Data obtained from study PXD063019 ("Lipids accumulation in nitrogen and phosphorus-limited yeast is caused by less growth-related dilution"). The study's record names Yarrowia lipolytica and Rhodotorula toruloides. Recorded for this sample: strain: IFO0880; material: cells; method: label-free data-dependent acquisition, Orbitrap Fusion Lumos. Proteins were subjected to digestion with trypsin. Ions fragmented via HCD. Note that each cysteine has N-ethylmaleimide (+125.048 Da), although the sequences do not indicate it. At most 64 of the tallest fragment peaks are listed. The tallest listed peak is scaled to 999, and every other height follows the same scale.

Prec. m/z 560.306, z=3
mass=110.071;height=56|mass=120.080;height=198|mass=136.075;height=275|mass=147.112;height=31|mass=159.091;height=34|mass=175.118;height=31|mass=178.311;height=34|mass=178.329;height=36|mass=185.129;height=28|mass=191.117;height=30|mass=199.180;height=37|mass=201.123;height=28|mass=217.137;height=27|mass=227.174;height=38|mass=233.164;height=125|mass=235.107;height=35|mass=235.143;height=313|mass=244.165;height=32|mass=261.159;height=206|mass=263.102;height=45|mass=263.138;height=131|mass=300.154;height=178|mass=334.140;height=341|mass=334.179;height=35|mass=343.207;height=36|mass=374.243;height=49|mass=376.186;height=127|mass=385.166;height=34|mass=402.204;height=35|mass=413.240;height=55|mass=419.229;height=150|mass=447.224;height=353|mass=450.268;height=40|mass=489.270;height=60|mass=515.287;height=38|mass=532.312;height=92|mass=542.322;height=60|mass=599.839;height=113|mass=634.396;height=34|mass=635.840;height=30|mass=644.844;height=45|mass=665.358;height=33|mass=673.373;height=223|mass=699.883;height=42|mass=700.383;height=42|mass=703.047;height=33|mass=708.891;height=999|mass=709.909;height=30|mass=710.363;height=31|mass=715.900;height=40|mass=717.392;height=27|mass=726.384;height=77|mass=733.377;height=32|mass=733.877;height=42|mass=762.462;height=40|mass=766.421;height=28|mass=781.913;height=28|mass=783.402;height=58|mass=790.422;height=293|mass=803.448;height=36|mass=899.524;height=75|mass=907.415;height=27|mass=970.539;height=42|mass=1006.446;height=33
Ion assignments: 110.071 [Imm-H], 120.080 [Imm-F], 136.075 [Imm-Y], 147.112 [y1], 185.129 [int. LA], 235.107 [int. YA], 235.143 [a2], 261.159 [y4²⁺], 263.102 [int. FD], 263.138 [b2], 300.154 [int. DLA], 334.140 [int. AFD], 334.179 [b3], 376.186 [int. FDL], 447.224 [int. AFDL], 450.268 [y7²⁺], 542.322 [y9²⁺], 599.839 [y10²⁺], 634.396 [y5], 673.373 [y11²⁺], 699.883 [y12-H2O²⁺], 700.383 [y12-NH3²⁺], 708.891 [y12²⁺], 762.462 [y6], 781.913 [y13-NH3²⁺], 790.422 [y13²⁺], 899.524 [y7], 970.539 [y8]
Best hit: VYAFDLAHQLAFRK 99%
Chemical formula: C80H119N21O19 | Theoretical neutral mass: 1677.8991 Da | Explained intensity: 73% | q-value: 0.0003 | Order not shown by the fragments: A11-R13